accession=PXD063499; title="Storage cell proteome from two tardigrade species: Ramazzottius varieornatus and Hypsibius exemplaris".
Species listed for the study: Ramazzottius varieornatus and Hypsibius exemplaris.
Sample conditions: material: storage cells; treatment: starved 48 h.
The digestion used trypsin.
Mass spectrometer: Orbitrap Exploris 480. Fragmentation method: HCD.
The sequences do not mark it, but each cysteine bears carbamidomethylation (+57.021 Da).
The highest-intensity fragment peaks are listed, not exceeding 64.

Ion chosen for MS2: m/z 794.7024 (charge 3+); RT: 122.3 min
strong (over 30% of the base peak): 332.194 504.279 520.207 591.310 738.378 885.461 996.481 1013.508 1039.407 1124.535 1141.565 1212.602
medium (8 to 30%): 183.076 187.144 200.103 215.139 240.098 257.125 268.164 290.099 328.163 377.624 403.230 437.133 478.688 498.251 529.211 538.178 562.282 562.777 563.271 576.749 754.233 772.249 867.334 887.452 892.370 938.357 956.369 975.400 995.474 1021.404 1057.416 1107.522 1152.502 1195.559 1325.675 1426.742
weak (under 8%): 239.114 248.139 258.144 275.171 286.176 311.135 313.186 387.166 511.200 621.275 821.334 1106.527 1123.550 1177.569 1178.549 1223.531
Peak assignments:
738.378  y7
591.310  y6
1013.508  y9
1039.407  b10-H2O
1212.602  y11
1141.565  y10
504.279  y5
996.481  y9-NH3
1124.535  y10-NH3
332.194  y3
772.249  b7
403.230  y4
200.103  AQ internal
562.777  y10-NH3 2+
1057.416  b10
956.369  b9
257.125  QQ internal
562.282  y10-H2O 2+
754.233  b7-H2O
437.133  b4
498.251  y9-H2O 2+
215.139  TL internal
187.144  TL-CO internal
290.099  b3
328.163  AQQ internal
1152.502  b11-H2O
1426.742  y13
938.357  b9-H2O
892.370  b9-CH4SO
538.178  b5
268.164  LAT-H2O internal
1325.675  y12
1223.531  b12-H2O
286.176  LAT internal
821.334  b8-CH4SO
258.144  y2-NH3
275.171  y2
1123.550  y10-H2O
313.186  LAQ internal
Suggested sequence: SSDM(ox)TSM(ox)LATLAQQFFSTAGQK (99%)
PTMs: oxidation on M4 and oxidation on M7
Calculated mass: 2381.0879 Da
Share of listed intensity explained: 71%
Bond coverage: 15 of 21
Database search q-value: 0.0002
Neutral mass: 2381.085 Da